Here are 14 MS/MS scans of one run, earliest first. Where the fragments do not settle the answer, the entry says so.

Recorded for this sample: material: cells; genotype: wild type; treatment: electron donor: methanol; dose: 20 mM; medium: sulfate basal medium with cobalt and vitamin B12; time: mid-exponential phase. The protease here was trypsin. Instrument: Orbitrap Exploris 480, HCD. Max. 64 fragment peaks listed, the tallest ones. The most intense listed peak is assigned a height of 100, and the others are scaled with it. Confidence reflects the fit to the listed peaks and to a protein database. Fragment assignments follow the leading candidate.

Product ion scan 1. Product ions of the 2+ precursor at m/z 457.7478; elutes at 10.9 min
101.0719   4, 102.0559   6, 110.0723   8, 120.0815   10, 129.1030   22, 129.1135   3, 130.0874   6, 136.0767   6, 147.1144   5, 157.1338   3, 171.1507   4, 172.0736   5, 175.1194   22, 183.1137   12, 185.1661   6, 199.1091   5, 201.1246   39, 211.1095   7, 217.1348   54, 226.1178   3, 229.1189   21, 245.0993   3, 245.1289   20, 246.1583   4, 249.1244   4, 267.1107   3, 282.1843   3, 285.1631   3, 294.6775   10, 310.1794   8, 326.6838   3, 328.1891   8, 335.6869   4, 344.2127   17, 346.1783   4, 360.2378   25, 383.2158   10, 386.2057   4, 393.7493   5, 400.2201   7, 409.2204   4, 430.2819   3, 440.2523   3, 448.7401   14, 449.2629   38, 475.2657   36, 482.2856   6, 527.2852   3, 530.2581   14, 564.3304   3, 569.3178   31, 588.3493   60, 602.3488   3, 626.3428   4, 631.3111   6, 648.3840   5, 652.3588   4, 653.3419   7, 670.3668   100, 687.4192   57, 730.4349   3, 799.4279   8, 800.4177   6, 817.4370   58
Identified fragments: y1 +R 175.1194, y2 +A 246.1583, y3 +H 383.2158, y4 +V 482.2856, y5 +S 569.3178, y5 2+ 285.1631, y6 +T 670.3668, y6 2+ 335.6869, y7 +F 817.4370, y7 2+ 409.2204, b2 +PF 245.1289, b3 +T 346.1783, y6-H2O 652.3588, y6-NH3 653.3419, y6-H2O 2+ 326.6838, y7-H2O 799.4279, y7-NH3 800.4177, y7-H2O 2+ 400.2201, a2 217.1348, parent-H2O 2+ 448.7401, int. FT 249.1244, H immonium 110.0723, F immonium 120.0815, R immonium 129.1135
Best hit: PFTSVHAR
Probability: 0.99
Alternative assignments: none
Precursor error: +4.4 ppm; Matched intensity: 45%; Cleavages seen: 7 of 7

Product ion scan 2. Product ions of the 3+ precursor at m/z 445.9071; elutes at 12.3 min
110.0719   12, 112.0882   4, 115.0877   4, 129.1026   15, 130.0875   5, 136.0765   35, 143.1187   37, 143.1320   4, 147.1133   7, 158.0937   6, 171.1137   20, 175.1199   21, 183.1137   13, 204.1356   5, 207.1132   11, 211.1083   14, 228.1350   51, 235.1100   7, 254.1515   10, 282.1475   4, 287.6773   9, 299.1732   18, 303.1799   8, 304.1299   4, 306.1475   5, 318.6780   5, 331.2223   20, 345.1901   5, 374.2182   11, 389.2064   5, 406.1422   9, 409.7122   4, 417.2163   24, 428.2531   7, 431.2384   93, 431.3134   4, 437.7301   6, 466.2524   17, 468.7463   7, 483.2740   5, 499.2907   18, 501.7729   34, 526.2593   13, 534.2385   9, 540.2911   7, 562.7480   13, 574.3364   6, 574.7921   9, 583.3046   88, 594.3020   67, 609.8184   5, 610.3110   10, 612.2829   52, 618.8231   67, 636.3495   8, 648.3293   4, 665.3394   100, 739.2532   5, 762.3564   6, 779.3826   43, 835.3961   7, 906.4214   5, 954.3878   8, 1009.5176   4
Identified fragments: y1 +R 175.1199, y2 +R 331.2223, y4 2+ +KD 287.6773, y5 2+ +N[+0.9840] 345.1901, y6 2+ +E 409.7122, y7 2+ +L 466.2524, y8 2+ +A 501.7729, y9 2+ +Y 583.3046, y9 3+ 389.2064, y10 2+ +A 618.8231, b2 +VA 171.1137, y1-NH3 158.0937, y9-NH3 2+ 574.7921, y10-H2O 2+ 609.8184, y10-NH3 2+ 610.3110, a2 143.1187, int. AYA 306.1475, R-NH3 immonium 112.0882, Y immonium 136.0765
Best hit: VAYALEN[+0.9840]KDRR
Probability: 0.99
Alternative assignments: none
Precursor error: +3.9 ppm; Matched intensity: 35%; Cleavages seen: 9 of 10

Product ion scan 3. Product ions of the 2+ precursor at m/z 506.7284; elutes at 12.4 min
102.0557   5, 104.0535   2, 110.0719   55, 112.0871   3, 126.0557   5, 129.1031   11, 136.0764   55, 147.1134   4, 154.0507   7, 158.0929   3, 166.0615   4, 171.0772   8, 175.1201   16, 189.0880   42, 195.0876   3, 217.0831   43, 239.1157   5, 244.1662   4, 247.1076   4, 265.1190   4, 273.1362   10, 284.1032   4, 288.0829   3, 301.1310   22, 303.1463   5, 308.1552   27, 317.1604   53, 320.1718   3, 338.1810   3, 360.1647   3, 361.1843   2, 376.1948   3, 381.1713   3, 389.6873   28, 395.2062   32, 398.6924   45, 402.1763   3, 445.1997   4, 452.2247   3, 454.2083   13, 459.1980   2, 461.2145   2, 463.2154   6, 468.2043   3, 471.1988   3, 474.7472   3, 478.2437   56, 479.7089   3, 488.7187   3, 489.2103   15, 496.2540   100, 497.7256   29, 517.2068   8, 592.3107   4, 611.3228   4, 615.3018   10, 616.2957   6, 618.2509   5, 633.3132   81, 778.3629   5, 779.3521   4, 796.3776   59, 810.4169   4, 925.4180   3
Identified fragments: y1 +R 175.1201, y2 +Y 338.1810, y3 +G 395.2062, y4 +T 496.2540, y5 +H 633.3132, y5 2+ 317.1604, y6 +Y 796.3776, y6 2+ 398.6924, y7 +E 925.4180, y7 2+ 463.2154, b2 +SE 217.0831, b4 +YH 517.2068, b5 +T 618.2509, y1-NH3 158.0929, y2-H2O 320.1718, y4-H2O 478.2437, y5-H2O 615.3018, y5-H2O 2+ 308.1552, y6-H2O 778.3629, y6-NH3 779.3521, y6-H2O 2+ 389.6873, y7-H2O 2+ 454.2083, a2 189.0880, a4 489.2103, parent-H2O 2+ 497.7256, int. HT 239.1157, int. YH-CO 273.1362, int. YH 301.1310, int. YHT 402.1763, int. YHTG 459.1980, E immonium 102.0557, H immonium 110.0719, R-NH3 immonium 112.0871, Y immonium 136.0764
Best hit: SEYHTGYR
Probability: 0.99
Alternative assignments: none
Precursor error: +1.2 ppm; Matched intensity: 88%; Cleavages seen: 7 of 7; Termini: one end was not made by the enzyme

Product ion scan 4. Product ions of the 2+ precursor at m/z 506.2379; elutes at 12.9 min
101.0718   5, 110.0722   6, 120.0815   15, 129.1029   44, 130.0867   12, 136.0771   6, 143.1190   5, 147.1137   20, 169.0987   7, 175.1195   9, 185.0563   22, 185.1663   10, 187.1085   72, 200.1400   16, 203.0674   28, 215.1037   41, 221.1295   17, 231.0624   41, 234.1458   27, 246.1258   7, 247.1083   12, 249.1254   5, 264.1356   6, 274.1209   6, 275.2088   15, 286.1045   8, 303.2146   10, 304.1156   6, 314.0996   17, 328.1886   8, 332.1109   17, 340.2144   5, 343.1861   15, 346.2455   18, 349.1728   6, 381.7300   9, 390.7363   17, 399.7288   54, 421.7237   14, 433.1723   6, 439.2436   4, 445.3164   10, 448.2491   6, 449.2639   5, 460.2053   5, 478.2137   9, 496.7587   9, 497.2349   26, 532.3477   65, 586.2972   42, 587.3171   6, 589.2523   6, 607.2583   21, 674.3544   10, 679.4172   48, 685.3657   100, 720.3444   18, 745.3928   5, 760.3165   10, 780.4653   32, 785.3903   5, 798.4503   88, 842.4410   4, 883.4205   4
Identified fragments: y1 +K 147.1137, y2 +S 234.1458, y3 +D 349.1728, y4 +E 478.2137, y5 +E 607.2583, y6 +L 720.3444, y1-H2O 129.1029, y1-NH3 130.0867, y4-H2O 460.2053, y5-H2O 589.2523, b2-H2O 274.1209, b6-H2O 760.3165, a1 101.0718, a2 264.1356, parent-H2O 2+ 497.2349, Y immonium 136.0771
Best hit: QYLEEDSK
Probability: 0.99
Alternative assignments: none
Precursor error: +5.5 ppm; Matched intensity: 19%; Cleavages seen: 6 of 7; Termini: one end was not made by the enzyme

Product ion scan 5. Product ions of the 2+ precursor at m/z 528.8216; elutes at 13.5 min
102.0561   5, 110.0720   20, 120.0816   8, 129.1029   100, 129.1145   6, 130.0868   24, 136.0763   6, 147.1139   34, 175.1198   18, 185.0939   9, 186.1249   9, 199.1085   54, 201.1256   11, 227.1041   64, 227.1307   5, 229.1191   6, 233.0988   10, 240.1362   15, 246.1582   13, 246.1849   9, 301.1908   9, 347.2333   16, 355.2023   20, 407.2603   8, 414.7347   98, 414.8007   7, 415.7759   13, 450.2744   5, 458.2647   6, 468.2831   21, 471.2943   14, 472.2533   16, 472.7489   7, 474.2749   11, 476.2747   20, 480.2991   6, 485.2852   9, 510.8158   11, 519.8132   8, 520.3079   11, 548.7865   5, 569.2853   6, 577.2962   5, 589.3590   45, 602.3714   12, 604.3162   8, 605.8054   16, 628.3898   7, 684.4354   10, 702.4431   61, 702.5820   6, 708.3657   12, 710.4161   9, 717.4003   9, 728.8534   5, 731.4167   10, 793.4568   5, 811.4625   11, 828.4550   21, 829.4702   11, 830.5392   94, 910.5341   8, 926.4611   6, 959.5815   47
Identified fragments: y1 +K 147.1139, y2 +V 246.1849, y3 +T 347.2333, y4 +E 476.2747, y5 +I 589.3590, y6 +I 702.4431, y7 +K 830.5392, y7 2+ 415.7759, y8 +E 959.5815, y8 2+ 480.2991, b2 +PE 227.1041, b3 +K 355.2023, b4 +I 468.2831, b6 +IE 710.4161, b7 +T 811.4625, b8 +V 910.5341, y1-H2O 129.1029, y1-NH3 130.0868, y4-H2O 458.2647, y6-H2O 684.4354, y7-NH3 2+ 407.2603, y8-H2O 2+ 471.2943, b4-H2O 450.2744, b7-H2O 793.4568, a2 199.1085, parent-H2O 2+ 519.8132, parent-NH3 2+ 520.3079, int. TV 201.1256, E immonium 102.0561
Best hit: PEKIIETVK
Probability: 0.99
Alternative assignments: none
Precursor error: +5.7 ppm; Matched intensity: 63%; Cleavages seen: 8 of 8; Termini: one end was not made by the enzyme

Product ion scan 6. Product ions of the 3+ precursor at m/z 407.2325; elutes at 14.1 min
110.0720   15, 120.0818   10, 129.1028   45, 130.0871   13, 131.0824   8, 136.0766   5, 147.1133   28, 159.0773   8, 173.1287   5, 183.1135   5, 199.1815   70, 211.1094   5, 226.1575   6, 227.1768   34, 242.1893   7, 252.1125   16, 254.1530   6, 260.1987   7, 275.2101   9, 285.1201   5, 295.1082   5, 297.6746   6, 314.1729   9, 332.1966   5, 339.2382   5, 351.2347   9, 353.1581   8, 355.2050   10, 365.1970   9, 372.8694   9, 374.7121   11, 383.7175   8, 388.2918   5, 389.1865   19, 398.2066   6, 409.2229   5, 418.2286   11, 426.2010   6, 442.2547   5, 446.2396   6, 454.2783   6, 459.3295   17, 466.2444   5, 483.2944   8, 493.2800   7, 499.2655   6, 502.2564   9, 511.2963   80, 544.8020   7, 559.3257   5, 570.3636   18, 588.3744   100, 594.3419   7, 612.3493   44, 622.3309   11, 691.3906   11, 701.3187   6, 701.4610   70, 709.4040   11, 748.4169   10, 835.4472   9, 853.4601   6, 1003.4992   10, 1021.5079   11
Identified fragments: y1 +K 147.1133, y2 +I 260.1987, y4 +GH 454.2783, y6 +TG 612.3493, y7 +P 709.4040, y7 2+ 355.2050, y8 2+ +G 383.7175, y9 +S[-18.0106] 835.4472, y9 2+ 418.2286, b2 +LL 227.1768, b6 511.2963, y1-H2O 129.1028, y1-NH3 130.0871, y2-H2O 242.1893, y6-H2O 594.3419, y6-H2O 2+ 297.6746, y8-H2O 748.4169, y8-H2O 2+ 374.7121, y9-H2O 2+ 409.2229, y12-H2O 2+ 544.8020, b6-H2O 493.2800, a2 199.1815, a6 483.2944, int. SA-CO 131.0824, int. SA 159.0773, int. GGH 252.1125, int. SAS[-18.0106]G 285.1201, int. TGGH 353.1581, int. GGHI 365.1970, H immonium 110.0720
Best hit: LLSAS[-18.0106]GPTGGHIK
Probability: 0.60
Alternative assignments: LLS[-18.0106]ASGPTGGHIK 0.20
The doubt is over which residue is modified.

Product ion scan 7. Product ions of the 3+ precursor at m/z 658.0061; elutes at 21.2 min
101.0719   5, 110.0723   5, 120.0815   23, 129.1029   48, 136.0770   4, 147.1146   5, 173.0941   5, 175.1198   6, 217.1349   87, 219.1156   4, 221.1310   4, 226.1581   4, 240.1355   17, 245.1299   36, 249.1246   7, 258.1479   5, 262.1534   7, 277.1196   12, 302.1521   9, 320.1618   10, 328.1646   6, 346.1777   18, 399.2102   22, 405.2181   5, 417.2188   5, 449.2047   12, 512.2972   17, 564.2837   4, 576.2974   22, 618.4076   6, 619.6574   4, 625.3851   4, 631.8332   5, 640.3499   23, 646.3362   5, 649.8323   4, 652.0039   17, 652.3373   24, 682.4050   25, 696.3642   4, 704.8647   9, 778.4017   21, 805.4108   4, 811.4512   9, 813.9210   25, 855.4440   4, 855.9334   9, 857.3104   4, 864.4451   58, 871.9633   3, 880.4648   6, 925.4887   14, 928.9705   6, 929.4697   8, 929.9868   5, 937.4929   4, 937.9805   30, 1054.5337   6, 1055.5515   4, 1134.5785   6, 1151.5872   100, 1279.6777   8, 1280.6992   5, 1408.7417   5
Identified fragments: y1 +R 175.1198, y2 +S 262.1534, y3 +H 399.2102, y4 +I 512.2972, y5 +L 625.3851, y6 +G 682.4050, y7 +E 811.4512, y8 +N 925.4887, y9 +E 1054.5337, y10 +P 1151.5872, y10 2+ 576.2974, y11 +K 1279.6777, y11 2+ 640.3499, y12 +E 1408.7417, y12 2+ 704.8647, y13 2+ +F 778.4017, y14 2+ +A 813.9210, y15 2+ +T 864.4451, y16 2+ +F 937.9805, b2 +PF 245.1299, b3 +T 346.1777, b4 +A 417.2188, b5 +F 564.2837, b15 2+ 855.9334, y11-NH3 2+ 631.8332, y14-NH3 2+ 805.4108, y15-H2O 2+ 855.4440, y16-H2O 2+ 928.9705, y16-NH3 2+ 929.4697, b3-H2O 328.1646, a2 217.1349, parent-H2O 3+ 652.0039, parent-NH3 3+ 652.3373, int. TA 173.0941, int. AF 219.1156, int. FT-CO 221.1310, int. KP 226.1581, int. EK-H2O 240.1355, int. FT 249.1246, int. EK 258.1479, int. FE 277.1196, int. FTA-H2O 302.1521, int. FTA 320.1618, int. FEK 405.2181, int. TAFE 449.2047, H immonium 110.0723, F immonium 120.0815
Best hit: PFTAFEKPENEGLIHSR
Probability: 0.99
Alternative assignments: none
Precursor error: +5.8 ppm; Matched intensity: 86%; Cleavages seen: 16 of 16

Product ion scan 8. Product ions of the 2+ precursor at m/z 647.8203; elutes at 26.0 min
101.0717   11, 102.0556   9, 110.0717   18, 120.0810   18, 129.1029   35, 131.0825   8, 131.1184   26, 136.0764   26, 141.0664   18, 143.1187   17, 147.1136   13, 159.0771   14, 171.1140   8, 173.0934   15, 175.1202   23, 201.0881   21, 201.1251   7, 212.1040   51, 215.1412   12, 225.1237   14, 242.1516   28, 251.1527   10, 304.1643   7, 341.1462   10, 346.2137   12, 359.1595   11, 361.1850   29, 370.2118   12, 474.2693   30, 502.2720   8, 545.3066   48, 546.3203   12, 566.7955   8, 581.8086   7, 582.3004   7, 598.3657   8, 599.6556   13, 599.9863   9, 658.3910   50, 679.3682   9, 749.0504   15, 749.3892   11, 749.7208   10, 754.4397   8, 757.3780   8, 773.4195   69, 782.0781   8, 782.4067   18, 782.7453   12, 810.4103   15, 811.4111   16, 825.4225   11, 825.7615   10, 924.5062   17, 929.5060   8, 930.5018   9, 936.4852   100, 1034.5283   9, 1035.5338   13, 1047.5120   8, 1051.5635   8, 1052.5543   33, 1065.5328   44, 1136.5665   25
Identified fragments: y1 +R 175.1202, y2 +E 304.1643, y3 +G 361.1850, y4 +L 474.2693, y5 +A 545.3066, y6 +L 658.3910, y7 +N[+0.9840] 773.4195, y8 +Y 936.4852, y9 +E 1065.5328, y10 +A 1136.5665, b2 +GT 159.0771, b4 +AE 359.1595, y9-H2O 1047.5120, b2-H2O 141.0664, b3-H2O 212.1040, b4-H2O 341.1462, a2 131.0825, int. LG-CO 143.1187, int. LG 171.1140, int. TA 173.0934, int. AE 201.0881, int. ALG 242.1516, E immonium 102.0556, Y immonium 136.0764
Best hit: GTAEYN[+0.9840]LALGER
Probability: 0.99
Alternative assignments: none
Precursor error: +4.6 ppm; Matched intensity: 57%; Cleavages seen: 10 of 11

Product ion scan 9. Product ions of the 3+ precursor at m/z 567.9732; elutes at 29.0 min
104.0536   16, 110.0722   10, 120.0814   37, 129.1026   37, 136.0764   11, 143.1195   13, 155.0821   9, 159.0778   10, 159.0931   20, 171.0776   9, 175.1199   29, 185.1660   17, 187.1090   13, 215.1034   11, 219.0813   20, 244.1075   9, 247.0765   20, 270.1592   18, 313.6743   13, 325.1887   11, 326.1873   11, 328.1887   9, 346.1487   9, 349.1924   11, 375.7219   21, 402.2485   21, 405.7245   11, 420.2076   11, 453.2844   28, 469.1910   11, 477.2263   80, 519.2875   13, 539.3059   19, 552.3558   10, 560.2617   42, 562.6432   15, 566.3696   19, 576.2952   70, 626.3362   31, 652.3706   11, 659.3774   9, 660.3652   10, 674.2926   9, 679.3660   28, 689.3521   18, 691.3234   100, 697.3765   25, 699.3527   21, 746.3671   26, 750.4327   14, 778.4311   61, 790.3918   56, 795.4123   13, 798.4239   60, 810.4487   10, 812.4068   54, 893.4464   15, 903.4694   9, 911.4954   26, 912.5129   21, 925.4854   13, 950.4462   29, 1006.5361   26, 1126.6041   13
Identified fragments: y1 +R 175.1199, y3 +MN 420.2076, y4 +G 477.2263, y5 +V 576.2952, y6 +D 691.3234, y7 +V 790.3918, y8 +I 903.4694, b2 +DM 247.0765, b3 +V 346.1487, b7 699.3527, b8 +V 798.4239, y6-NH3 674.2926, a2 219.0813, int. PGAV 325.1887, int. IVD 328.1887, M immonium 104.0536
Best hit: DMVKPGAVIVDVGMNR as its M+1 isotope
Probability: 0.99
Alternative assignments: none
Matched intensity: 37%; Cleavages seen: 10 of 15

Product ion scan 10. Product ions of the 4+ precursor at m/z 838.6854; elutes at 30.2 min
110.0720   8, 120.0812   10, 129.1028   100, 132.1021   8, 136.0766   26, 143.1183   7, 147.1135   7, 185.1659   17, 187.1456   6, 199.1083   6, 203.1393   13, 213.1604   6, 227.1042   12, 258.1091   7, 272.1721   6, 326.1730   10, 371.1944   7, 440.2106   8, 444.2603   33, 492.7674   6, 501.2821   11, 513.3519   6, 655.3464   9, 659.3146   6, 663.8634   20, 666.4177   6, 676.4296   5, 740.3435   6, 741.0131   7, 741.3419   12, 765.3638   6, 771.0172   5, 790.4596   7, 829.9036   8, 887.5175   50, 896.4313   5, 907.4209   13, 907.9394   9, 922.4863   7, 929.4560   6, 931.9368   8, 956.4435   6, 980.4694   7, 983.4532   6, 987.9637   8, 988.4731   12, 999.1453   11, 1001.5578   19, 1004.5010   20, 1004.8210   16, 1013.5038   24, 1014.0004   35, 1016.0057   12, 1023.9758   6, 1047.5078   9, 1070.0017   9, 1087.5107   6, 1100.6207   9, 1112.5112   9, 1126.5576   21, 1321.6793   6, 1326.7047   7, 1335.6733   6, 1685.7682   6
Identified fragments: y1 +K 147.1135, y4 +IRP 513.3519, y6 +NY 790.4596, y7 +P 887.5175, y7 2+ 444.2603, y8 +N 1001.5578, y8 2+ 501.2821, y9 +V 1100.6207, y11 2+ +PE 663.8634, y25 3+ 1004.5010, b2 +VL 213.1604, b6 666.4177, b17 2+ 1013.5038, b19 2+ +PE 1126.5576, y1-H2O 129.1028, y8-NH3 2+ 492.7674, y11-NH3 2+ 655.3464, a2 185.1659, int. PE-CO 199.1083, int. PE 227.1042, int. EQ 258.1091, int. PLD 326.1730, F immonium 120.0812, Y immonium 136.0766, b17 2+ 13C 1014.0004
Best hit: VLKPLDTFEQYKN[+0.9840]MTTDPEVNPNYIRPK
Probability: 0.65
Alternative assignments: VLKPLDTFEQ[+0.9840]YKNMTTDPEVNPNYIRPK 0.20
The doubt is over which residue is modified.

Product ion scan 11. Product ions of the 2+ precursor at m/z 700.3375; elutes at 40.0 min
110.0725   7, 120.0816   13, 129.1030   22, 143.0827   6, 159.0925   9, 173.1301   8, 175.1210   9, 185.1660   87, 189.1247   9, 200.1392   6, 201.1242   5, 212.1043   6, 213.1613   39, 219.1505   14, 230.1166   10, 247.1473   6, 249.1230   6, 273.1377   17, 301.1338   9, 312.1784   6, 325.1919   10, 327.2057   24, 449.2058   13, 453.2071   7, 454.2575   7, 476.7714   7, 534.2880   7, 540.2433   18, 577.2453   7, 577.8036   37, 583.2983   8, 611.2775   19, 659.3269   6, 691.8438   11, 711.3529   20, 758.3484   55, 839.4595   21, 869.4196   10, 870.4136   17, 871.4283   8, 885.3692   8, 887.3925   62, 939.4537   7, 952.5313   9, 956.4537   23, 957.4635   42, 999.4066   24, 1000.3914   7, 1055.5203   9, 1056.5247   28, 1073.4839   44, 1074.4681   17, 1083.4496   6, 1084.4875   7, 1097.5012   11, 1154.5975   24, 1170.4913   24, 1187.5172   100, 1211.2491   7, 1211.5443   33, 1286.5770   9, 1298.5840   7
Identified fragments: nothing assigned
Best hit: no reliable match

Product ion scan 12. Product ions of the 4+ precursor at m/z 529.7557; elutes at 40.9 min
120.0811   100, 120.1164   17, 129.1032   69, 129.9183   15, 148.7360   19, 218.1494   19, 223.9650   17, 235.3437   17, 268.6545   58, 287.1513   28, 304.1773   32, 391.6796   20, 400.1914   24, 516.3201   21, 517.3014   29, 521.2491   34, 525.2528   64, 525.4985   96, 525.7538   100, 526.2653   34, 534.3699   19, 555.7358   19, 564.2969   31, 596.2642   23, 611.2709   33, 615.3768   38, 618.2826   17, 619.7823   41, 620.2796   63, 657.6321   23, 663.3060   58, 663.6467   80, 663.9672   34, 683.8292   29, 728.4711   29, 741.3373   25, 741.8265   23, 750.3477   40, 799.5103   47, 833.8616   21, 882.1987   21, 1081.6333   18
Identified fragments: y2 +AK 218.1494, y5 +GEL 517.3014, y10 2+ 619.7823, y11 2+ +K 683.8292, y12 2+ +D 741.3373, b2 +FR 304.1773, b4 +PY 564.2969, b6 +AD 750.3477, y1-H2O 129.1032, y10-NH3 2+ 611.2709, b2-NH3 287.1513, parent-H2O 4+ 525.2528, parent-NH3 4+ 525.4985, F immonium 120.0811, parent-NH3 4+ 13C 525.7538, y10 2+ 13C 620.2796
Best hit: FRPYADKFYEMLGELAK, carrying a calcium ion in place of two protons (+37.947 Da) at an undetermined site
Probability: 0.40
Alternative assignments: none

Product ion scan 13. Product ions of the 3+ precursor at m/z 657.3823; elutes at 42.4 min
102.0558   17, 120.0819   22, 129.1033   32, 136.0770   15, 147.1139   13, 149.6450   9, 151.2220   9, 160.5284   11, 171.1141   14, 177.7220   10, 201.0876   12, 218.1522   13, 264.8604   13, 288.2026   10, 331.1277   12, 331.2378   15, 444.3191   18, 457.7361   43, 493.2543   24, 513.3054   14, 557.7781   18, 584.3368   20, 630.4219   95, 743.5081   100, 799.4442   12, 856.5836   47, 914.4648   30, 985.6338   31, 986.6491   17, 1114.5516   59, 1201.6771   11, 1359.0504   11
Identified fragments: y1 +K 147.1139, y2 +A 218.1522, y3 +L 331.2378, y4 +L 444.3191, y6 +SV 630.4219, y7 +L 743.5081, y8 +I 856.5836, y9 +E 985.6338, b2 +LG 171.1141, b5 +DKV 513.3054, b6 +A 584.3368, b8 +SQ 799.4442, b9 +N[+0.9840] 914.4648, b9 2+ 457.7361, b10 2+ +A 493.2543, b11 +E 1114.5516, b11 2+ 557.7781, y1-H2O 129.1033, int. AE 201.0876, int. SQN[+0.9840] 331.1277, E immonium 102.0558
Best hit: LGDKVASQN[+0.9840]AEILSVLLAK
Probability: 0.90
Alternative assignments: LGDKVASQ[+0.9840]NAEILSVLLAK 0.05
The doubt is over which residue is modified.
Precursor error: +7.9 ppm; Matched intensity: 82%; Cleavages seen: 13 of 18

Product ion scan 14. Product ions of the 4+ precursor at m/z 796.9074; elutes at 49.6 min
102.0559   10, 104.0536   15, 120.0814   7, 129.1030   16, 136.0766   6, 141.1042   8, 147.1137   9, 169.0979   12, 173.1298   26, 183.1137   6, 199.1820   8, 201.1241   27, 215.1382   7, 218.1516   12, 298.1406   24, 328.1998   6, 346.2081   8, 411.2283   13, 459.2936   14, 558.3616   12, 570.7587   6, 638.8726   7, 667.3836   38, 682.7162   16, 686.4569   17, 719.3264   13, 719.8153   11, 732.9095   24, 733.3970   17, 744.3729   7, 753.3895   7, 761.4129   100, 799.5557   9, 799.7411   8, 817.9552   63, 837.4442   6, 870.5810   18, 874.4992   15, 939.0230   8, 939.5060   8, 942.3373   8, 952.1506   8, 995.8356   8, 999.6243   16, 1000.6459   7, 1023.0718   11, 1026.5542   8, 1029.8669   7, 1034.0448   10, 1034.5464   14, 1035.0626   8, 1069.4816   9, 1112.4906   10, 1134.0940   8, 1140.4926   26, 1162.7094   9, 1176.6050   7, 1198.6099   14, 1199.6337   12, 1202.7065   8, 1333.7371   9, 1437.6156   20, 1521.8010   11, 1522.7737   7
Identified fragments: y1 +K 147.1137, y2 +A 218.1516, y3 +Q 346.2081, y4 +L 459.2936, y5 +V 558.3616, y6 +K 686.4569, y7 +I 799.5557, y8 +A 870.5810, y9 +E 999.6243, y10 +Y 1162.7094, y11 2+ +N 638.8726, y12 +G 1333.7371, y12 2+ 667.3836, y13 2+ +M 732.9095, y14 +G 1521.8010, y14 2+ 761.4129, y15 2+ +I 817.9552, y16 2+ +I 874.4992, y17 2+ +E 939.0230, y19 2+ +PA 1023.0718, y21 2+ +E[+21.9819]A 1134.0940, y22 2+ +E 1198.6099, b2 +VT 201.1241, b11 1140.4926, b14 +PAE 1437.6156, y1-H2O 129.1030, y3-H2O 328.1998, b2-H2O 183.1137, a2 173.1298, a11 1112.4906, int. AP-CO 141.1042, int. AP 169.0979, int. TI 215.1382, int. PAE 298.1406, int. PAEI 411.2283, E immonium 102.0559, M immonium 104.0536, Y immonium 136.0766
Best hit: VTMDGATIEEAPAEIIGMGNYEAIKVLQAK plus a sodium ion in place of a proton (+21.982 Da), site not determined
Probability: 0.90
Alternative assignments: none